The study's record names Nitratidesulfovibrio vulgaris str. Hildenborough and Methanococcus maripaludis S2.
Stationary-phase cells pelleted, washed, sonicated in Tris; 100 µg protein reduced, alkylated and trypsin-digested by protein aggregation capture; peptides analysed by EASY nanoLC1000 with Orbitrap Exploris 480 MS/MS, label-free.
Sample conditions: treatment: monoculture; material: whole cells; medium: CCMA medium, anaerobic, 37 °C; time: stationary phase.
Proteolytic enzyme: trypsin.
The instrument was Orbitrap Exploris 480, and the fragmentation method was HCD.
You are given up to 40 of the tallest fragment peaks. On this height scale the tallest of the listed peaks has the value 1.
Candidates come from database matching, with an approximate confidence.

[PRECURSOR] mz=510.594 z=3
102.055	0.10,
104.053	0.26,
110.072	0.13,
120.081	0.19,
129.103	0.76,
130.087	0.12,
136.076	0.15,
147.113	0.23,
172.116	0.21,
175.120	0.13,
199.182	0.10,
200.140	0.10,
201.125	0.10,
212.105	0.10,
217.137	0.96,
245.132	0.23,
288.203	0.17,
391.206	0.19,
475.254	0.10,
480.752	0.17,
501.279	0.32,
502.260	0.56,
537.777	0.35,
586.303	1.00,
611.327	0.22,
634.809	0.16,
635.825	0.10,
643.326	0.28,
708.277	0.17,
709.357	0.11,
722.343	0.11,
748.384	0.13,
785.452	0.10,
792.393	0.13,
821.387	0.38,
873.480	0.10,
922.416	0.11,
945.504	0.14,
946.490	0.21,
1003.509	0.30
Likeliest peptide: MINPAGPTHGHEIR (0.99)
PTMs: none
Calculated monoisotopic mass: 1528.7569 Da
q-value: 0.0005
Protein match: H(2)/formate:CoB-CoM heterodisulfide,ferredoxin reductase subunit A (hdrA, Q6LWL2)
Organism: Methanococcus maripaludis
Neutral mass: 1528.760 Da
Fragment matches:
immonium E	102.055
immonium M	104.053
immonium H	110.072
y1	175.120
internal NP	212.105
a2	217.137
b2	245.132
y2	288.203
y11 3+	391.206
y9 2+	502.260
y10 2+	537.777
y11 2+	586.303
y5	611.327
y12-NH3 2+	634.809
y12 2+	643.326
y6	748.384
y8	946.490
y9	1003.509